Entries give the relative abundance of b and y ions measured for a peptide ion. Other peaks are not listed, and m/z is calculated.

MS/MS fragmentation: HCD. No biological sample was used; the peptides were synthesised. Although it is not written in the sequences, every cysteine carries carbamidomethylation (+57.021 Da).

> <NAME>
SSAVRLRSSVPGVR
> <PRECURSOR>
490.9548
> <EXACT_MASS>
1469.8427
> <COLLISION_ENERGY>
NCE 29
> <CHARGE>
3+
175.071,27.9% b(2)
175.119,100.0% y(1)
214.634,23.3% y(4)²⁺
246.108,7.0% b(3)
331.209,4.7% y(3)
385.735,27.9% b(7)²⁺
428.262,76.8% y(4)
472.767,9.3% b(9)²⁺
485.793,16.3% y(9)²⁺
501.278,7.0% b(5)
522.301,25.6% b(10)²⁺
527.330,11.6% y(5)
599.339,44.2% b(12)²⁺
613.378,4.7% y(11)²⁺
614.362,11.6% y(6)
648.873,44.2% b(13)²⁺
701.394,18.6% y(7)
END

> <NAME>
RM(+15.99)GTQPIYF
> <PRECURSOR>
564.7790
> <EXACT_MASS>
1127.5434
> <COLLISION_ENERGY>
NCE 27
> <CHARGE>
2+
166.086,18.0% y(1)
295.639,11.0% b(5)²⁺
329.150,67.0% y(2)
344.166,28.0% b(6)²⁺
400.708,12.0% b(7)²⁺
462.213,2.0% b(4)
482.239,10.0% b(8)²⁺
539.286,9.0% y(4)
590.271,98.0% b(5)
800.408,100.0% b(7)
963.472,13.0% b(8)
END

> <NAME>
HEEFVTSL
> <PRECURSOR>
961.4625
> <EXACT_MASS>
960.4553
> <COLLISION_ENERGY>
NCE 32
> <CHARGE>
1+
267.109,100.0% b(2)
320.182,6.0% y(3)
396.151,67.0% b(3)
543.220,82.0% b(4)
642.288,65.0% b(5)
743.336,20.0% b(6)
END

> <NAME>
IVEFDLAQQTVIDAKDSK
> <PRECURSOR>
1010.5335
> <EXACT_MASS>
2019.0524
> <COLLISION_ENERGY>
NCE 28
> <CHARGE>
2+
147.113,36.3% y(1)
213.160,62.6% b(2)
234.145,50.5% y(2)
342.202,40.6% b(3)
349.172,37.4% y(3)
548.304,63.7% y(5)
604.298,53.9% b(5)
663.331,81.3% y(6)
717.382,29.7% b(6)
776.415,78.0% y(7)
788.419,38.5% b(7)
839.936,48.3% y(15)²⁺
904.457,84.6% y(16)²⁺
953.991,34.1% y(17)²⁺
976.531,92.3% y(9)
1044.536,25.3% b(9)
1104.589,69.2% y(10)
1232.648,80.2% y(11)
1303.685,100.0% y(12)
1416.769,47.2% y(13)
1531.796,41.7% y(14)
1678.865,41.7% y(15)
1786.922,28.6% b(16)
END

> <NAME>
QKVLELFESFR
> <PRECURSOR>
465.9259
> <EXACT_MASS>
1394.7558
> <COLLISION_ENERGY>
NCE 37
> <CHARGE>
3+
175.119,37.0% y(1)
257.161,3.0% b(2)
322.187,14.0% y(2)
356.229,10.0% b(3)
409.219,79.0% y(3)
469.313,4.0% b(4)
538.262,100.0% y(4)
598.356,8.0% b(5)
685.330,66.0% y(5)
711.440,4.0% b(6)
798.414,12.0% y(6)
927.457,3.0% y(7)
1040.541,2.0% y(8)
END

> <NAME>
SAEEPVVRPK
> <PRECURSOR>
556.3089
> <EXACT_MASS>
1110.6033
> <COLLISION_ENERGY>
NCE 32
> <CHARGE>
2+
159.076,28.0% b(2)
244.166,4.0% y(2)
288.119,28.0% b(3)
348.232,26.0% y(6)²⁺
400.267,7.0% y(3)
412.753,2.0% y(7)²⁺
417.162,11.0% b(4)
477.274,7.0% y(8)²⁺
499.335,8.0% y(4)
512.793,3.0% y(9)²⁺
598.404,5.0% y(5)
695.456,100.0% y(6)
824.499,14.0% y(7)
868.452,3.0% b(8)
953.541,9.0% y(8)
END

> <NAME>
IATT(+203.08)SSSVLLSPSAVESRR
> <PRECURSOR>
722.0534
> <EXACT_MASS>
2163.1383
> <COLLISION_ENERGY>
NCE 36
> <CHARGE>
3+
175.119,80.0% y(1)
185.128,82.0% b(2)
286.176,15.0% b(3)
418.252,22.0% y(3)
607.846,39.0% y(11)²⁺
657.380,16.0% y(12)²⁺
700.896,48.0% y(13)²⁺
744.412,54.0% y(14)²⁺
787.928,100.0% y(15)²⁺
901.485,26.0% y(8)
988.517,22.0% y(9)
1101.601,16.0% y(10)
END

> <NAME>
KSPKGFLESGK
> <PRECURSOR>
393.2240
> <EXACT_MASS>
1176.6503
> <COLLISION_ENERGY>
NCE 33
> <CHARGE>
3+
147.113,37.0% y(1)
157.097,28.3% b(3)²⁺
204.134,45.6% y(2)
216.134,6.5% b(2)
291.166,100.0% y(3)
313.187,10.9% b(3)
420.209,54.4% y(4)
433.243,26.1% y(8)²⁺
441.282,2.2% b(4)
481.769,32.6% y(9)²⁺
525.285,32.6% y(10)²⁺
533.293,45.6% y(5)
645.372,2.2% b(6)
680.361,10.9% y(6)
737.383,69.6% y(7)
865.478,28.3% y(8)
END

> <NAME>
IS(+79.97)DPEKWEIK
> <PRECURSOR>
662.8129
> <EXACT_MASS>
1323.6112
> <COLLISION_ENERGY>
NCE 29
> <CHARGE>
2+
147.113,29.0% y(1)
260.197,47.0% y(2)
389.239,4.0% y(3)
396.117,1.0% b(3)
465.258,100.0% y(7)²⁺
522.772,6.0% y(8)²⁺
575.319,16.0% y(4)
703.414,12.0% y(5)
832.456,6.0% y(6)
929.509,49.0% y(7)
END

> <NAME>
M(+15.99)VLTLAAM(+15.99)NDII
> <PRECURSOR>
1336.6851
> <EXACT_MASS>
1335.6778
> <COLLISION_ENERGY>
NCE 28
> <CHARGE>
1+
247.111,29.9% b(2)
360.195,59.8% b(3)
461.243,49.5% b(4)
574.327,57.7% b(5)
645.364,100.0% b(6)
716.401,59.8% b(7)
763.365,44.3% y(7)
863.437,37.1% b(8)
977.497,35.1% y(9)
1092.506,85.5% b(10)
1205.590,32.0% b(11)
END

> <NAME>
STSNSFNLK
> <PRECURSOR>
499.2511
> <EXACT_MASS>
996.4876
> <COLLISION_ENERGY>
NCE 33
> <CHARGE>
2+
147.113,100.0% y(1)
189.087,25.0% b(2)
260.197,33.0% y(2)
374.240,19.0% y(3)
521.308,13.0% y(4)
608.340,27.0% y(5)
722.383,25.0% y(6)
809.415,62.0% y(7)
END

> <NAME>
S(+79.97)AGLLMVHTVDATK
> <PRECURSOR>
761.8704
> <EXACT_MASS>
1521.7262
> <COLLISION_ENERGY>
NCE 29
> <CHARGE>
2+
147.113,17.0% y(1)
239.043,13.0% b(2)
248.160,19.0% y(2)
296.064,36.0% b(3)
319.198,35.0% y(3)
386.203,3.0% y(7)²⁺
409.148,23.0% b(4)
434.225,21.0% y(4)
435.738,3.0% y(8)²⁺
501.258,12.0% y(9)²⁺
522.232,11.0% b(5)
533.293,11.0% y(5)
557.800,35.0% y(10)²⁺
614.342,27.0% y(11)²⁺
634.341,33.0% y(6)
642.853,42.0% y(12)²⁺
678.371,22.0% y(13)²⁺
771.400,78.0% y(7)
870.468,70.0% y(8)
889.400,5.0% b(8)
1001.508,100.0% y(9)
1114.593,71.0% y(10)
1204.543,5.0% b(11)
1227.677,10.0% y(11)
1275.580,4.0% b(12)
END

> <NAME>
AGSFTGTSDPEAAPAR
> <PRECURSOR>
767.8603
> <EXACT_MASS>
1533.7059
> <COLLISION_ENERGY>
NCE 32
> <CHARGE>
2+
129.066,2.0% b(2)
175.119,4.0% y(1)
216.098,11.0% b(3)
343.209,28.0% y(3)
363.166,2.0% b(4)
414.246,12.0% y(4)
464.214,4.0% b(5)
485.283,12.0% y(5)
521.235,1.0% b(6)
614.326,2.0% y(6)
711.378,100.0% y(7)
824.342,1.0% b(9)
826.405,10.0% y(8)
913.437,17.0% y(9)
1014.485,11.0% y(10)
1071.506,34.0% y(11)
1172.554,20.0% y(12)
END

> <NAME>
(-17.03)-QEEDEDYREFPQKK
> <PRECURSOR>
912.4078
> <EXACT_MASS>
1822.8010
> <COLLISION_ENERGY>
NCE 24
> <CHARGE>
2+
147.113,34.0% y(1)
275.208,39.0% y(2)
485.151,8.0% b(4)
500.319,65.0% y(4)
548.301,100.0% y(8)²⁺
605.814,16.0% y(9)²⁺
614.194,7.0% b(5)
647.388,20.0% y(5)
670.336,66.0% y(10)²⁺
727.849,17.0% y(11)²⁺
776.430,9.0% y(6)
792.370,10.0% y(12)²⁺
1048.385,11.0% b(8)
1095.595,9.0% y(8)
1177.428,28.0% b(9)
1324.496,95.0% b(10)
1421.549,8.0% b(11)
1549.608,44.0% b(12)
1677.703,21.0% b(13)
END